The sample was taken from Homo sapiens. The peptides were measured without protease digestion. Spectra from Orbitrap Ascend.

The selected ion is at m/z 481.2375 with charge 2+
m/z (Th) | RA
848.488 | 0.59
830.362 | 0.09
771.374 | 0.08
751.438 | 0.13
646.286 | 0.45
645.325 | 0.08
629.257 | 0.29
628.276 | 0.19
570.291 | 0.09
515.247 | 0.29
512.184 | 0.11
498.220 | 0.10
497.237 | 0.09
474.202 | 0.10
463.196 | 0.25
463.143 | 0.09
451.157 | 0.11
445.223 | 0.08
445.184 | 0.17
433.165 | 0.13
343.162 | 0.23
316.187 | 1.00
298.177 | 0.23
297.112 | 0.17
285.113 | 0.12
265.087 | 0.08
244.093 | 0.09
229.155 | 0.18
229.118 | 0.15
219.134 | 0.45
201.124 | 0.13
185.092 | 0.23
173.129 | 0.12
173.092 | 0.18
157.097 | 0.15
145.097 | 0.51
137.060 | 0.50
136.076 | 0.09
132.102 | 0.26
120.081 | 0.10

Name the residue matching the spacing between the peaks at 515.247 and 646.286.
Here the gap is 131.039, a match for methionine (M) with its residue mass of 131.040.

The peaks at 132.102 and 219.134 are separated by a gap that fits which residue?
The residue matching the gap of 87.032 is serine (S), residue mass 87.032.

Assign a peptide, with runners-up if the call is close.
TAVENMPSL
ID confidence: confident

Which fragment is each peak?
y1 132.102
a2 145.097
int PS-CO 157.097
b2 173.092
int PS 185.092
y2-H2O 201.124
y2 219.134
int VE 229.118
int EN 244.093
y3-H2O 298.177
y3 316.187
int VEN 343.162
int VENM 474.202
b5-H2O 497.237
b5-NH3 498.220
b5 515.247
b6-H2O 628.276
b6-NH3 629.257
b6 646.286
y7-H2O 771.374

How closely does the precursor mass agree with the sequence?
theoretical_mz=481.2366; error=+1.9 ppm.

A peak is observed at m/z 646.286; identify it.
Assignment for m/z 646.286: b6, i.e. the first 6 residues (TAVENM), charge 1+.

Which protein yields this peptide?
Fatty acid synthase (FASN, P49327), residues 1230 to 1238.

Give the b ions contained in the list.
b2, b5 and b6.